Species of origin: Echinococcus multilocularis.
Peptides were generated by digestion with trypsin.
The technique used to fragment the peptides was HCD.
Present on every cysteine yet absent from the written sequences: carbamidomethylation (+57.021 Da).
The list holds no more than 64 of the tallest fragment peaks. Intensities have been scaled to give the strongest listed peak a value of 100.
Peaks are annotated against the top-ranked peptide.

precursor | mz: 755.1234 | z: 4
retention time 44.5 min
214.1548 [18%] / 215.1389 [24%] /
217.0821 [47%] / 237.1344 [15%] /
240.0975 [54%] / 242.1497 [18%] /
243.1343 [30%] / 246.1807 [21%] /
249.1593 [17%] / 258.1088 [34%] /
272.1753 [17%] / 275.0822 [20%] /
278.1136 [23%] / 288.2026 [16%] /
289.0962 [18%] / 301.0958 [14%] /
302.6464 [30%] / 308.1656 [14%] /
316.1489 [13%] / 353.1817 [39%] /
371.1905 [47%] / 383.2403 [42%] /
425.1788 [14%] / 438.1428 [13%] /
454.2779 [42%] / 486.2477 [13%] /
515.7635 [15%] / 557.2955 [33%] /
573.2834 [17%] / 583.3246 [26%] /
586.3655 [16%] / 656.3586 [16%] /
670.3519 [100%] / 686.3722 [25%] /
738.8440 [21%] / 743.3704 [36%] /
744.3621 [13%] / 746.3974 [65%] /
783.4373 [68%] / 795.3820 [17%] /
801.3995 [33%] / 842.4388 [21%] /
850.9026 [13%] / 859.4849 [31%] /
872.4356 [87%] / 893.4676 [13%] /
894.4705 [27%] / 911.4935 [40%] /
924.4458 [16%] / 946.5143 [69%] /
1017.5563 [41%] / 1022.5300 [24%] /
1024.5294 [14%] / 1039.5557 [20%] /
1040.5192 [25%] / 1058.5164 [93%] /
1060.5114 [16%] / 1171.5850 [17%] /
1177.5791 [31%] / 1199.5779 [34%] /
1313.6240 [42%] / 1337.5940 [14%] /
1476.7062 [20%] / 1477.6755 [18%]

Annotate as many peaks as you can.
246.1807	y2
383.2403	y3
454.2779	y4
583.3246	y5
670.3519	y6
783.4373	y7
911.4935	y8
1039.5557	y9
1199.5779	y10
1313.6240	y11
1476.7062	y12
738.8440	y12^2
795.3820	y13^2
217.0821	b2
316.1489	b3
573.2834	b5
686.3722	b6
801.3995	b7
872.4356	b8
1058.5164	b9
1171.5850	b10
894.4705	y8-NH3
1022.5300	y9-NH3
850.9026	y14-NH3^2
214.1548	internal QL-CO
215.1389	internal EL-CO
237.1344	internal HV
240.0975	internal EQ-H2O
242.1497	internal QL
243.1343	internal EL
258.1088	internal EQ
275.0822	internal NC
278.1136	internal YN
289.0962	internal CQ
353.1817	internal IEQ-H2O
371.1905	internal IEQ
425.1788	internal SEAH
438.1428	internal YNC

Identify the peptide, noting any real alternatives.
SEVKELDAWIEQLYNCQQLSEAHVK - secure, 99%

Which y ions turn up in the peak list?
y2, y3, y4, y5, y6, y7, y8, y9, y10, y11, y12 and y13.

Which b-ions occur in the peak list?
b2, b3, b5, b6, b7, b8, b9 and b10.